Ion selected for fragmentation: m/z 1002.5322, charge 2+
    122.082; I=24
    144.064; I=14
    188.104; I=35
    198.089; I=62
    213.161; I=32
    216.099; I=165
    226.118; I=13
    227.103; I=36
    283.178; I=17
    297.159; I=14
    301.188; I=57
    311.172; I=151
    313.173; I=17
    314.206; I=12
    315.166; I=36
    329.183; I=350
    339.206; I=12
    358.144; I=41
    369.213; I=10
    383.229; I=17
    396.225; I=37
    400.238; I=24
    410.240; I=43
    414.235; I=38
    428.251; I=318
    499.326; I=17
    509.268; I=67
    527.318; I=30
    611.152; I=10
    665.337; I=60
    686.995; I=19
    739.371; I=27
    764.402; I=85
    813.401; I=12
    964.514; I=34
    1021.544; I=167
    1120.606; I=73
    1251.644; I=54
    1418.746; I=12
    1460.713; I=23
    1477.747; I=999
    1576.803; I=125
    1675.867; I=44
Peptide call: NTIVVPEMVGSIVGVYNGR
ID confidence: 99%
Modifications: none
Chemical formula: C88H146N24O27S
Theoretical neutral mass: 2003.0510 Da
Bonds covered: 10 of 18
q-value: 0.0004
Taxon: Paramecium tetraurelia
Precursor neutral mass: 2003.050 Da
Order not fixed by the main ion series: N1-T2, P6-E7, S11-I12, G14-R19
Peaks accounted for:
| m/z | ion |
|---|---|
| 1477.747 | y14 |
| 329.183 | b3 |
| 428.251 | b4 |
| 1021.544 | y10 |
| 216.099 | b2 |
| 311.172 | b3-H2O |
| 1576.803 | y15 |
| 764.402 | y7 |
| 1120.606 | y11 |
| 198.089 | b2-H2O |
| 665.337 | y6 |
| 301.188 | a3 |
| 1251.644 | y12 |
| 1675.867 | y16 |
| 410.240 | b4-H2O |
| 358.144 | int. PEM |
| 227.103 | int. PE |
| 188.104 | a2 |
| 964.514 | y9 |
| 213.161 | int. IV |
| 527.318 | b5 |
| 739.371 | y14++ |
| 1460.713 | y14-NH3 |
| 499.326 | a5 |
| 314.206 | int. TIV |

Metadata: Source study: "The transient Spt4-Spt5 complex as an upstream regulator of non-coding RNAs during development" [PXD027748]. Sample source (organism): Paramecium tetraurelia. The study examines the role of the Spt4-Spt5 elongation complex in germline non-coding transcription during meiosis in Paramecium tetraurelia. Cells expressing 3xFLAG-tagged Spt4mB or Spt5m, and control cells, were harvested at the start of the sexual cycle, and anti-FLAG pull-downs were analysed by mass spectrometry to identify interacting proteins. Experimental condition: material: whole-cell extract; time: beginning of sexual cycle (meiosis); medium: WGP medium, then starved; extract: anti-FLAG immunoprecipitate. Protein digestion was performed with trypsin. Spectrometer: Q Exactive.